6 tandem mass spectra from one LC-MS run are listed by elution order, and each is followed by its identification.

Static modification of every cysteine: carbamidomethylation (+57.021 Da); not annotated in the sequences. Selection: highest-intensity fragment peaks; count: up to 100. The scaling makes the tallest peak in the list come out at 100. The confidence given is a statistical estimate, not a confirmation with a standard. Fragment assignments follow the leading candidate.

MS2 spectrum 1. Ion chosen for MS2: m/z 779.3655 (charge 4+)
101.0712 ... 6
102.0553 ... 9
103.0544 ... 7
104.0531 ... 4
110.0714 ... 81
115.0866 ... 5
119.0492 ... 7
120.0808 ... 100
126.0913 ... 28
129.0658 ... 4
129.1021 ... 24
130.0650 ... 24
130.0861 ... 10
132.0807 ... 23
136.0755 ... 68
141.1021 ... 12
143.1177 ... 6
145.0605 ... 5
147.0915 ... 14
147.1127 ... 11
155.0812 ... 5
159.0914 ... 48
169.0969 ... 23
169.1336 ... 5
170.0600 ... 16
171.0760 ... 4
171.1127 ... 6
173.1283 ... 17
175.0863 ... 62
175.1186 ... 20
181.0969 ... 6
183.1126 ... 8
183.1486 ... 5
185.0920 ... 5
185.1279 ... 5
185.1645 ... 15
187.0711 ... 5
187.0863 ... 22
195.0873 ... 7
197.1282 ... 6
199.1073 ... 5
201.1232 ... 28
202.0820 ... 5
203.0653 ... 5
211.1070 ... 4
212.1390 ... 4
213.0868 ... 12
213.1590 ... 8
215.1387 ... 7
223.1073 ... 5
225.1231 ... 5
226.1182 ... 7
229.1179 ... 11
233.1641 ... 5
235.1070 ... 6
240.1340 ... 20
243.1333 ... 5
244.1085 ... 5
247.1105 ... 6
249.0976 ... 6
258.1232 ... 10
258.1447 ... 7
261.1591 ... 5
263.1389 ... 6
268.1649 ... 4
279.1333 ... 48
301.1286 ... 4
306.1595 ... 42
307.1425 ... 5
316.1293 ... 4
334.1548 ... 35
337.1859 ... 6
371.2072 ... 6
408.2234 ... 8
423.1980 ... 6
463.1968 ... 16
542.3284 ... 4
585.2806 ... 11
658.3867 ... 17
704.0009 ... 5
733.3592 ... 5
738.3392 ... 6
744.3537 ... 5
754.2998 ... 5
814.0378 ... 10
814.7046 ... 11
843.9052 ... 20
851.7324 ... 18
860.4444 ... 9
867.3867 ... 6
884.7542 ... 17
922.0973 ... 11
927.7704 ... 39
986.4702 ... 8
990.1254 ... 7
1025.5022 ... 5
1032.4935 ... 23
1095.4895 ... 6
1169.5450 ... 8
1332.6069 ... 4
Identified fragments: 101.0712: Imm-Q, 102.0553: Imm-E, 110.0714: Imm-H, 120.0808: Imm-F, 136.0755: Imm-Y, 143.1177: internal GI-CO, 159.0914: Imm-W, 171.1127: internal GI, 173.1283: internal IS-CO, 175.1186: y1, 181.0969: internal PT-H2O, 183.1126: internal IS-H2O, 185.0920: internal DP-CO, 185.1645: internal VI-CO, 195.0873: internal HG, 199.1073: internal PT, 201.1232: internal IS, 203.0653: internal SD, 211.1070: internal EV-H2O, 213.0868: internal DP, 213.1590: internal VI, 215.1387: internal LE-CO, 225.1231: internal LE-H2O, 229.1179: internal EV, 240.1340: internal TGV-H2O, 243.1333: internal LE, 258.1447: internal TGV, 263.1389: internal VY, 301.1286: internal YH, 306.1595: a2, 316.1293: internal WE, 334.1548: b2, 423.1980: internal HGID, 463.1968: b3, 585.2806: y10^2, 658.3867: y5, 814.0378: y22^3, 843.9052: y15^2, 851.7324: y23^3, 860.4444: y7, 884.7542: y24^3, 927.7704: y25^3, 986.4702: y18^2, 1032.4935: y9, 1169.5450: y10, 1332.6069: y11
Match: FWEVISDEHGIDPTGVYHGDSDLQLER
Posterior probability: 90%
Chemical formula: C138H200N36O47
Calculated monoisotopic mass: 3113.4367 Da
Taxon: Brugia malayi
Measured neutral mass: 3113.433 Da

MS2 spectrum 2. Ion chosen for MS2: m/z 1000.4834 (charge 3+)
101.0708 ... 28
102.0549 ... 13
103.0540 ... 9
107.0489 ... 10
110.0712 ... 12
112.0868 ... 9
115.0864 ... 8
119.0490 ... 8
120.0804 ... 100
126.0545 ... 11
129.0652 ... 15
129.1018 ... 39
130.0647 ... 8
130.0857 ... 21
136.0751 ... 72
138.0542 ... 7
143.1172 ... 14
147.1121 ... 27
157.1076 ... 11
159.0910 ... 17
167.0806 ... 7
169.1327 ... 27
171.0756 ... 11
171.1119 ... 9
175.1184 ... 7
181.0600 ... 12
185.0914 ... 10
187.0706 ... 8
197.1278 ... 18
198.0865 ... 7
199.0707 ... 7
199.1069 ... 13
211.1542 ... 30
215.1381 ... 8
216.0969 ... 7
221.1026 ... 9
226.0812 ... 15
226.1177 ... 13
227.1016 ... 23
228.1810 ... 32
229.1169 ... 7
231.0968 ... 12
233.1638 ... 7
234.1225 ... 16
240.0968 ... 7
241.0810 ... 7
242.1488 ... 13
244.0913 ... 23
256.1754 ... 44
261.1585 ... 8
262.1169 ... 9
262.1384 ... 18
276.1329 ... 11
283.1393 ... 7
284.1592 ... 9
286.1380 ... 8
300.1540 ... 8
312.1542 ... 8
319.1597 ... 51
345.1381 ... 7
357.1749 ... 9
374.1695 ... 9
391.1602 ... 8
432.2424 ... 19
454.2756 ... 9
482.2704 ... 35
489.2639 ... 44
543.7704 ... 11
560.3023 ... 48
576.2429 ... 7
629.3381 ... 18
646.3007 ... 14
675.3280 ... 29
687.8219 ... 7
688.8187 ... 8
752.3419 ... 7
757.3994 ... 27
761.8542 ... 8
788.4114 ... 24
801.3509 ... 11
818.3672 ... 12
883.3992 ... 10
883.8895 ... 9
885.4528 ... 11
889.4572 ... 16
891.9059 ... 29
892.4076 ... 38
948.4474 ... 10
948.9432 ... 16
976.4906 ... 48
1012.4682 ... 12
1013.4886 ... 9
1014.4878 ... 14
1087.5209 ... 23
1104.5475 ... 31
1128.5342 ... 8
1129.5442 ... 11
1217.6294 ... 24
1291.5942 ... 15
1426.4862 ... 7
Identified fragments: 101.0708: Imm-Q, 102.0549: Imm-E, 112.0868: Imm-R-NH3, 120.0804: b2-NH3^2, 129.0652: internal AG, 129.1018: y1-H2O, 130.0857: y1-NH3, 136.0751: Imm-Y, 143.1172: internal GL-CO, 147.1121: y1, 169.1327: internal VP-CO, 171.1119: internal GL, 187.0706: internal DA, 197.1278: internal VP, 198.0865: internal QS-H2O, 199.1069: internal PE-CO, 215.1381: internal TL, 216.0969: internal QS, 226.0812: internal EN-H2O, 227.1016: internal PE, 228.1810: a2, 229.1169: internal LD, 231.0968: internal TE, 233.1638: internal FI-CO, 234.1225: internal NF-CO, 242.1488: internal IQ, 244.0913: internal EN, 256.1754: b2, 261.1585: internal FI, 262.1169: internal NF, 262.1384: y2, 276.1329: internal FQ, 286.1380: internal LGD, 300.1540: internal LDA, 319.1597: y3, 345.1381: internal TEN, 357.1749: internal LDAG, 374.1695: internal PEF, 391.1602: internal ENF, 432.2424: y4, 454.2756: a4, 482.2704: b4, 489.2639: y5, 543.7704: y11-H2O^2, 560.3023: y6, 629.3381: b5, 646.3007: b10^2, 675.3280: y7, 687.8219: b11-H2O^2, 752.3419: b12-H2O^2, 757.3994: b6, 788.4114: y8, 818.3672: b13^2, 885.4528: b7, 889.4572: y9, 891.9059: b14^2, 892.4076: b14^2 M+1, 948.4474: b15^2, 948.9432: b15^2 M+1, 976.4906: y10, 1012.4682: b16^2, 1014.4878: b8, 1087.5209: y11-NH3, 1104.5475: y11, 1128.5342: b9, 1217.6294: y12, 1291.5942: b10
Match: RVPEFQQENYTENFIQSTLDAGLGDK
Posterior probability: 99%
Chemical formula: C131H199N35O46
Calculated monoisotopic mass: 2998.4308 Da
Measured neutral mass: 2998.428 Da

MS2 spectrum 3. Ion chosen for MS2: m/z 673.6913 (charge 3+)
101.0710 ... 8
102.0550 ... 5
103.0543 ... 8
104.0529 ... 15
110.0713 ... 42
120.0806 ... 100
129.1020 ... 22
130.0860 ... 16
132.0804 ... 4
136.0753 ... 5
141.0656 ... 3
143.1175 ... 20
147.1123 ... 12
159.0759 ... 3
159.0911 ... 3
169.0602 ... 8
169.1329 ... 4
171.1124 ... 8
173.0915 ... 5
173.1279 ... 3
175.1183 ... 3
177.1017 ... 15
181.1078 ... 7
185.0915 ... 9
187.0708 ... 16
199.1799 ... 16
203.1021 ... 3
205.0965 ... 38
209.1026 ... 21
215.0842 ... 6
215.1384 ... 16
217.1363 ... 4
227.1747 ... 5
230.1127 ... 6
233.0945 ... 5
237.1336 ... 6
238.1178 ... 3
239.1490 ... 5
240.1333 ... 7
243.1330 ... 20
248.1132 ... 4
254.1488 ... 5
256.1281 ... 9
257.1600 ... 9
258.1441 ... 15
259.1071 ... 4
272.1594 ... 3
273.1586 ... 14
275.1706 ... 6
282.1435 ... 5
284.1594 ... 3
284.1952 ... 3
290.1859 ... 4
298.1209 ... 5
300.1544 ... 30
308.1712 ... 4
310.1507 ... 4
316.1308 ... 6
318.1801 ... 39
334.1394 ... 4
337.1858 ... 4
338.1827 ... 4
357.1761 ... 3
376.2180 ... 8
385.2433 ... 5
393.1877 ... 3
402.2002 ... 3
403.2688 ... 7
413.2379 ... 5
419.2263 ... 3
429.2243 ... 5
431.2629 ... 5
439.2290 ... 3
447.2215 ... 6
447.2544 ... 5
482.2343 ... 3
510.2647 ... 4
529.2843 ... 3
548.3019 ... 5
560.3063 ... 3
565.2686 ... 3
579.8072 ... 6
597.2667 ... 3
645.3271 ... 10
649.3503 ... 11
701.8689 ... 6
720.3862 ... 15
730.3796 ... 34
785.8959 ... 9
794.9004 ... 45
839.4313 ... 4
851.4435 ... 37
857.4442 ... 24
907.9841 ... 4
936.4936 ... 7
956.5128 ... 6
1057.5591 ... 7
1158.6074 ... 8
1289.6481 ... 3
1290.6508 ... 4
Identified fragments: 101.0710: Imm-Q, 102.0550: Imm-E, 104.0529: Imm-M, 110.0713: Imm-H, 120.0806: Imm-F, 129.1020: y1-H2O, 130.0860: y1-NH3, 143.1175: internal GI-CO, 147.1123: y1, 159.0759: internal EG-CO, 169.0602: internal EG-H2O, 171.1124: internal GI, 173.0915: internal AT, 177.1017: a2, 181.1078: internal HA-CO, 185.0915: internal TT-H2O, 187.0708: internal EG, 199.1799: internal II-CO, 203.1021: internal TT, 205.0965: b2, 209.1026: internal HA, 215.0842: internal MT-H2O, 215.1384: internal IE-CO, 227.1747: internal II, 230.1127: internal TQ, 233.0945: internal MT, 237.1336: internal VH, 243.1330: internal IE, 257.1600: y2-H2O, 258.1441: y2-NH3, 275.1706: y2, 282.1435: internal IEG-H2O, 284.1952: internal GII, 290.1859: a3, 300.1544: internal IEG, 308.1712: internal VHA, 310.1507: internal HAT, 316.1308: internal MTT-H2O, 318.1801: b3, 334.1394: internal MTT, 338.1827: internal TVH, 376.2180: y3, 402.2002: internal TATQ, 403.2688: a4, 413.2379: internal GIIE, 429.2243: y8^2, 431.2629: b4, 439.2290: internal TTVH, 447.2544: y4, 529.2843: y10^2, 548.3019: y5, 560.3063: b5, 579.8072: y11^2, 645.3271: y12^2, 649.3503: y6, 701.8689: y13^2, 720.3862: y7, 730.3796: y14^2, 785.8959: y15-H2O^2, 794.9004: y15^2, 839.4313: y8-H2O, 851.4435: y16^2, 857.4442: y8, 907.9841: y17^2, 936.4936: y18^2, 956.5128: y9, 1057.5591: y10, 1158.6074: y11, 1289.6481: y12, 1290.6508: y12 M+1
Match: FGIIEGLMTTVHATTATQK
Posterior probability: 99%
Chemical formula: C89H147N23O28S
Calculated monoisotopic mass: 2018.0507 Da
Measured neutral mass: 2018.052 Da

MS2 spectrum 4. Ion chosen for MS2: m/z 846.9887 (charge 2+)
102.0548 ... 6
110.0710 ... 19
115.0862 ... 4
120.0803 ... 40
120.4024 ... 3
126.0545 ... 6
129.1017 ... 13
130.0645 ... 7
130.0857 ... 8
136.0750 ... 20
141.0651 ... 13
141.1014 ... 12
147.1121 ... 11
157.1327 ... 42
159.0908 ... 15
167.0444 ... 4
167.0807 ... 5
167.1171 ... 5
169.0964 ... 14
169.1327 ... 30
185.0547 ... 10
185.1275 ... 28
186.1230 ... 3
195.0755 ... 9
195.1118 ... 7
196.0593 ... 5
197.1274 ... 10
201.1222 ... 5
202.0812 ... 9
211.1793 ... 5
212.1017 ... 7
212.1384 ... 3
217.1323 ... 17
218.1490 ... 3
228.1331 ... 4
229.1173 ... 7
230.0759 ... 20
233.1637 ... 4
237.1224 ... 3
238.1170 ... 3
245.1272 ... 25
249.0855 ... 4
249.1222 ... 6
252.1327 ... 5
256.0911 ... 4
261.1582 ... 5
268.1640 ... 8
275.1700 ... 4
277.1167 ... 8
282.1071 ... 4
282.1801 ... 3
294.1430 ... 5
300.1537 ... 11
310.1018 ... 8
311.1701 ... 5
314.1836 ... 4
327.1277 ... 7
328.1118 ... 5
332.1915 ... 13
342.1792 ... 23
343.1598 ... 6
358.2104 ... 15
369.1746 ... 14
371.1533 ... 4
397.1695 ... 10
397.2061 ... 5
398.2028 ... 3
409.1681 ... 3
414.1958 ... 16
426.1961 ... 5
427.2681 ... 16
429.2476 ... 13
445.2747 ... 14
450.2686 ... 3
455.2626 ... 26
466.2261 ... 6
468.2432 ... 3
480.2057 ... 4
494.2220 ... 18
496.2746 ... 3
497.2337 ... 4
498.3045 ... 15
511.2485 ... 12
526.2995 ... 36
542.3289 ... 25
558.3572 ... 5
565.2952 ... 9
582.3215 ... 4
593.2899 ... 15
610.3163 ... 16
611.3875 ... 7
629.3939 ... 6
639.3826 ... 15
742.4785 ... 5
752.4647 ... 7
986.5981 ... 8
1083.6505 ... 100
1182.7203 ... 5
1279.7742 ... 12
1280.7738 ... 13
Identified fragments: 120.0803: Imm-F, 129.1017: y1-H2O, 130.0857: y1-NH3, 147.1121: y1, 157.1327: a2, 167.1171: b2-H2O, 185.1275: b2, 201.1222: y2-NH3, 218.1490: y2, 228.1331: internal LGG, 275.1700: y3, 300.1537: b3, 311.1701: internal NPV, 327.1277: internal DNP, 332.1915: y4, 342.1792: internal PPF, 343.1598: internal LDN, 358.2104: internal PFL, 397.1695: b4-NH3, 414.1958: b4, 426.1961: internal DNPV, 429.2476: internal PFLA, 445.2747: y5, 455.2626: internal PPFL, 494.2220: b5-NH3, 511.2485: b5, 526.2995: internal PPFLA, 542.3289: y11^2, 558.3572: y6, 582.3215: a6, 593.2899: b6-NH3, 610.3163: b6, 629.3939: y7, 639.3826: internal PPFLAI, 742.4785: y8, 986.5981: y10, 1083.6505: y11, 1182.7203: y12, 1279.7742: y13, 1280.7738: y13 M+1
Match: ALDNPVPPFLAILGGAK
Posterior probability: 99%
Chemical formula: C80H129N19O21
Calculated monoisotopic mass: 1691.9610 Da
Taxon: Brugia malayi
Measured neutral mass: 1691.963 Da

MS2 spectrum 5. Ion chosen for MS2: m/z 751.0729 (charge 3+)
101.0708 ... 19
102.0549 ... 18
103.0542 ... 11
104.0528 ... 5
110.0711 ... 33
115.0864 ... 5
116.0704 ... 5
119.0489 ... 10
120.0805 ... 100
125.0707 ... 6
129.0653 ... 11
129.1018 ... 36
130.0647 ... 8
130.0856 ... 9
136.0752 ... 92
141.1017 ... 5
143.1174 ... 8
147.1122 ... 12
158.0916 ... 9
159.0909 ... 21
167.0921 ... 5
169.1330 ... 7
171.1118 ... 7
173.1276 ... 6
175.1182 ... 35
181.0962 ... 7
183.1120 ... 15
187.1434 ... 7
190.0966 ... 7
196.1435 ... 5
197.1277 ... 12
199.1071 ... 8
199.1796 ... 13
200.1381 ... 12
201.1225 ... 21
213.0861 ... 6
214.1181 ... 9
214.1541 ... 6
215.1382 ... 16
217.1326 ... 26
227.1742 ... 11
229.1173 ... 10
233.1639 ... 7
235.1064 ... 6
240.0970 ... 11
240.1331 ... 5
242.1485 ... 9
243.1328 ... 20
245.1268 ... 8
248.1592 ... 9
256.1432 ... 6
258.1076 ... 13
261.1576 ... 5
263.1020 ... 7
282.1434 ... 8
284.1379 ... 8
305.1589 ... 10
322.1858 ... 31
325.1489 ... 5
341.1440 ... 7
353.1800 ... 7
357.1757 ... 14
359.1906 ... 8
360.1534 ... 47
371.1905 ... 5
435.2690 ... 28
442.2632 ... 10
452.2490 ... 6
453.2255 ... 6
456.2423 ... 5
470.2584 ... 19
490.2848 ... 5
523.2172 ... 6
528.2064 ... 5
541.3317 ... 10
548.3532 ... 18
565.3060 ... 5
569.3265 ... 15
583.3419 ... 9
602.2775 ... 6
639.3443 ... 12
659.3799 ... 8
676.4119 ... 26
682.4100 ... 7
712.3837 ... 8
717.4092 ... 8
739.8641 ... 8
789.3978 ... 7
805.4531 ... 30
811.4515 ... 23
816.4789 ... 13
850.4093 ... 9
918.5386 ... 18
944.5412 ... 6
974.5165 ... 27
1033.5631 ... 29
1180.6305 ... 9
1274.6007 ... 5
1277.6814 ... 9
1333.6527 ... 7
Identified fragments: 101.0708: Imm-Q, 102.0549: Imm-E, 120.0805: Imm-F, 136.0752: Imm-Y, 143.1174: internal GI-CO, 158.0916: y1-NH3, 169.1330: a2, 171.1118: internal GI, 175.1182: y1, 181.0962: internal PT-H2O, 197.1277: b2, 199.1071: internal PT, 199.1796: internal II-CO, 201.1225: internal DL-CO, 214.1541: internal QI-CO, 215.1382: internal IE-CO, 217.1326: internal PF-CO, 227.1742: internal II, 229.1173: internal DL, 233.1639: internal IF-CO, 235.1064: internal FD-CO, 240.0970: internal EQ-H2O, 242.1485: internal QI, 243.1328: internal IE, 245.1268: internal PF, 258.1076: internal EQ, 261.1576: internal IF, 263.1020: internal FD, 305.1589: y2-NH3, 322.1858: y2, 353.1800: internal LEQ-H2O, 357.1757: internal PTTG, 360.1534: internal PFD, 371.1905: internal LEQ, 435.2690: y3, 456.2423: b5, 470.2584: internal PTTGI, 523.2172: internal YPFD, 541.3317: a6, 548.3532: y4, 569.3265: b6, 583.3419: internal PTTGII, 602.2775: internal PFDLE, 639.3443: y10^2, 659.3799: y5-NH3, 676.4119: y5, 682.4100: b7, 805.4531: y6, 811.4515: b8, 918.5386: y7, 974.5165: b9, 1033.5631: y8, 1180.6305: y9, 1277.6814: y10, 1333.6527: b12
Match: VPTTGIIEYPFDLEQIIFR
Posterior probability: 99%
Chemical formula: C107H163N23O30
Calculated monoisotopic mass: 2250.1936 Da
Taxon: Brugia malayi
Measured neutral mass: 2250.197 Da

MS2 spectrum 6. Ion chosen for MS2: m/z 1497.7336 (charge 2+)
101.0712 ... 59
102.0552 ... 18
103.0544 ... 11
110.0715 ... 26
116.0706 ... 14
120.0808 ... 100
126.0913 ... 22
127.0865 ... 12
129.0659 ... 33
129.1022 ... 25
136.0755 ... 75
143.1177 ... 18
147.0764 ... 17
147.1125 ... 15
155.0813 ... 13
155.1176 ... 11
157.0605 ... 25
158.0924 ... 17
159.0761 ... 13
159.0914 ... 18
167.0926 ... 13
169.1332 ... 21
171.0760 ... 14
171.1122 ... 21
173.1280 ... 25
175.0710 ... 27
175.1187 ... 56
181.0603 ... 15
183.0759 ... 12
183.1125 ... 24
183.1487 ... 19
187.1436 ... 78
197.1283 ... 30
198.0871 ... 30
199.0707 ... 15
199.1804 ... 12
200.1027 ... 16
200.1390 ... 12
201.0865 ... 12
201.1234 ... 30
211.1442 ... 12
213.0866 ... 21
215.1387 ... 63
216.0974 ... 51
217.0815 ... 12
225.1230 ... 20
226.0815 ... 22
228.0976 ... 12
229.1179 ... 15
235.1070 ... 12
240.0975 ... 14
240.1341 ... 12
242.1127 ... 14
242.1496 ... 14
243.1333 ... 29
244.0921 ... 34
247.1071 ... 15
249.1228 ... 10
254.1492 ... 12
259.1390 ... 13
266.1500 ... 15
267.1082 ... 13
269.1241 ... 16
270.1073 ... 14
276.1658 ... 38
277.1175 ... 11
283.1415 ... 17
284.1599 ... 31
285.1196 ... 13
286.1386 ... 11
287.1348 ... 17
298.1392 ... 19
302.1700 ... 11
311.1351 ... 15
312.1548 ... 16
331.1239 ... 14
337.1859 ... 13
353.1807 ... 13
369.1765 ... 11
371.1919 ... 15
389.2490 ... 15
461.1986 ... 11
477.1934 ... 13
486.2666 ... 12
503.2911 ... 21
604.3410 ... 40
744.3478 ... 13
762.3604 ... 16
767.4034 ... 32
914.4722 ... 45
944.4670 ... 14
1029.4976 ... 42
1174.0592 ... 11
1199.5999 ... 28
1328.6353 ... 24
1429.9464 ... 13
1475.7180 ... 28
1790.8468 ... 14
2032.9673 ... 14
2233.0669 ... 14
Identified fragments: 101.0712: Imm-Q, 102.0552: Imm-E, 120.0808: Imm-F, 136.0755: Imm-Y, 143.1177: internal GI-CO, 147.0764: internal SS-CO, 157.0605: internal SS-H2O, 158.0924: y1-NH3, 159.0761: internal AS, 171.1122: internal GI, 173.1280: internal LS-CO, 175.0710: internal SS, 175.1187: y1, 183.1125: internal LS-H2O, 187.1436: a2, 197.1283: b2-H2O, 198.0871: internal SQ-H2O, 200.1027: internal QA, 201.1234: internal LS, 215.1387: b2, 216.0974: internal SQ, 225.1230: internal IE-H2O, 229.1179: internal ID, 243.1333: internal IE, 249.1228: internal FE-CO, 259.1390: y2-NH3, 269.1241: internal SQA-H2O, 276.1658: y2, 277.1175: internal FE, 284.1599: b3-H2O, 286.1386: internal GID, 287.1348: internal SQA, 302.1700: b3, 371.1919: b4-H2O, 389.2490: y3, 486.2666: y4-NH3, 503.2911: y4, 604.3410: y5, 744.3478: b8-H2O, 762.3604: b8, 767.4034: y6, 914.4722: y7, 944.4670: b10-H2O, 1029.4976: y8, 1199.5999: y10, 1328.6353: y11, 1475.7180: y12, 1790.8468: y15, 2032.9673: y17
Match: TLSSSSQASIEIDSLFEGIDFYTNITR
Posterior probability: 99%
Chemical formula: C131H204N32O48
Calculated monoisotopic mass: 2993.4506 Da
Measured neutral mass: 2993.453 Da

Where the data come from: The sample material stems from Brugia malayi. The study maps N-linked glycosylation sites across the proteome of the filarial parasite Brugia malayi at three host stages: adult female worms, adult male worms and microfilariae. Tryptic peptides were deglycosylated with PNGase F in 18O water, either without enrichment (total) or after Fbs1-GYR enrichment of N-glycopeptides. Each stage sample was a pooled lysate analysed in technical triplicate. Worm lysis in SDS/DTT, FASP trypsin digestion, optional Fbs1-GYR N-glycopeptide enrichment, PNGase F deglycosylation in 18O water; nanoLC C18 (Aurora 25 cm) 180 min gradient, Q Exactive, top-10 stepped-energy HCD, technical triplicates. Conditions of this sample: material: microfilariae; time: microfilariae; treatment: PNGase F deglycosylation in 18O water; extract: total tryptic peptides (no enrichment). The sample was digested using trypsin. Data were collected with HCD fragmentation on Q Exactive.